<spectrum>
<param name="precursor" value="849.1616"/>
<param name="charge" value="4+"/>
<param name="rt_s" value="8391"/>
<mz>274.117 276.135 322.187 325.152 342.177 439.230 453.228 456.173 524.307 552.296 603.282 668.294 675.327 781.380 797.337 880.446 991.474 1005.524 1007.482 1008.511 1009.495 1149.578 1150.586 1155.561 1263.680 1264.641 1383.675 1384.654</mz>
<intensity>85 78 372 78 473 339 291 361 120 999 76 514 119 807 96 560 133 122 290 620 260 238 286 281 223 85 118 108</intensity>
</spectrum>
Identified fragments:
- 274.117: SW internal
- 276.135: FQ internal
- 322.187: b3
- 342.177: INN internal
- 439.230: y3
- 453.228: b4
- 456.173: PQDD internal
- 552.296: b5
- 668.294: y5
- 781.380: y6
- 880.446: y7
- 991.474: y8-NH3
- 1008.511: y8
- 1155.561: y9
- 1383.675: y11
Rank 1: AHLMVPQDDINNLYSWLNNFQVLNDTYR (90%)
Explained intensity: 74%
Cleavages seen: 10 of 27
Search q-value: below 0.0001
Source protein: phosphoenolpyruvate carboxykinase (ATP) (IGS65_001645, A0AAX1K3W5)
Taxon: Streptococcus mutans
Observed mass: 3392.617 Da
Order taken from the database: A1-L3, P6-L17, N24-D25, T26-R28

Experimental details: Material from Streptococcus mutans serotype C was analysed. Experimental condition: material: cytoplasmic membrane; medium: Terleckyj defined medium; genotype: srtA deletion. Protein cleavage by trypsin. MS instrument: Q Exactive HF.